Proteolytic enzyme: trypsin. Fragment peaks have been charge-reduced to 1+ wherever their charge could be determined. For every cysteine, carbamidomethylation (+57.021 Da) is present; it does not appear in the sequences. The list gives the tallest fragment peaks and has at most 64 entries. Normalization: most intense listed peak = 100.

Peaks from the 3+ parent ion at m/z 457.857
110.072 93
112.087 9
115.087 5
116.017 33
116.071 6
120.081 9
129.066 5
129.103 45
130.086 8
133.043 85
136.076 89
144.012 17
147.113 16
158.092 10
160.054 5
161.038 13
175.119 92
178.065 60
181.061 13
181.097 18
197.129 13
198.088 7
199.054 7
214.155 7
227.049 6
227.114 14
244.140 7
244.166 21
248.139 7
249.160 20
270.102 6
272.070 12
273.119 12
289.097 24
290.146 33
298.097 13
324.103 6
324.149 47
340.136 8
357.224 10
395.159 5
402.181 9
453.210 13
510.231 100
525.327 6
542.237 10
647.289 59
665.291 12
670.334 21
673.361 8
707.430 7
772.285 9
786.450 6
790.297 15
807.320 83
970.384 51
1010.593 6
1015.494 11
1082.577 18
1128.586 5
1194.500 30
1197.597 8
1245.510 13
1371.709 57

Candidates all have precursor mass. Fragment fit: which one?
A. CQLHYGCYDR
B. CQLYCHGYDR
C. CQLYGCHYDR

B, i.e. CQLYCHGYDR.

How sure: 0.99
Interpreted peaks:
510.23 → y4
110.07 → imm(H)
175.12 → y1
136.08 → imm(Y)
133.04 → a1
807.32 → y6
647.29 → y5
970.38 → y7
324.15 → y5^2+
290.15 → y2
1194.50 → y9-NH3
289.10 → b2
790.30 → y6-NH3
453.21 → y3
298.10 → int(CH)
272.07 → b2-NH3
273.12 → y2-NH3
542.24 → y8^2+
158.09 → y1-NH3
112.09 → imm(R-NH3)
402.18 → b3
324.10 → int(YC)
270.10 → int(CH-CO)
395.16 → y6-H2O^2+